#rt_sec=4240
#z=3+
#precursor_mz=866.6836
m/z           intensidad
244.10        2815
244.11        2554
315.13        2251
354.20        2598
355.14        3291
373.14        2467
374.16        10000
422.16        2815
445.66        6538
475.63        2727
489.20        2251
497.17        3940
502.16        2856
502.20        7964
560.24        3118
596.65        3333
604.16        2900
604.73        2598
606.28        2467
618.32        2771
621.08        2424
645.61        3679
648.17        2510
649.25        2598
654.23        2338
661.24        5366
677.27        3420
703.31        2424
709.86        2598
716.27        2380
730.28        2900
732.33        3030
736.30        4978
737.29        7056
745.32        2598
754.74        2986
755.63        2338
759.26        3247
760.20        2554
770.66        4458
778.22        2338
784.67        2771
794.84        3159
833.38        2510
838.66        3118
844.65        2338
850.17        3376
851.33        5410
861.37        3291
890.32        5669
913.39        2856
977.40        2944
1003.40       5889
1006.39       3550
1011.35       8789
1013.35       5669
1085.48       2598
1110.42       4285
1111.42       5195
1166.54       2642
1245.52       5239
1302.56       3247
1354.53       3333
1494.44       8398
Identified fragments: 315.13 = internal-GEQ, 422.16 = y3, 497.17 = y8-H2O(2+), 677.27 = y11(2+), 730.28 = b6, 736.30 = y6, 851.33 = y7, 890.32 = b7, 1003.40 = b8, 1011.35 = y8, 1110.42 = y9, 1111.42 = y9 M+1, 1245.52 = b10, 1302.56 = b11
What it could be:
* C[+57.0215]PQSQEC[+57.0215]LLEGWVC[+57.0215]DGEQDC[+57.0215]K | 0.99
Modifications: carbamidomethylation on C1, carbamidomethylation on C7, carbamidomethylation on C14 and carbamidomethylation on C20
Molecular formula: C104H160N30O40S4
Calculated mass: 2597.0291 Da
Mass error: -0.0 ppm
Matched intensity: 27%
Backbone bonds with an ion: 10 of 20

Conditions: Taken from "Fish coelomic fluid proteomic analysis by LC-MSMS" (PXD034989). Protein cleavage by trypsin. Tandem mass spectra were obtained on timsTOF Pro.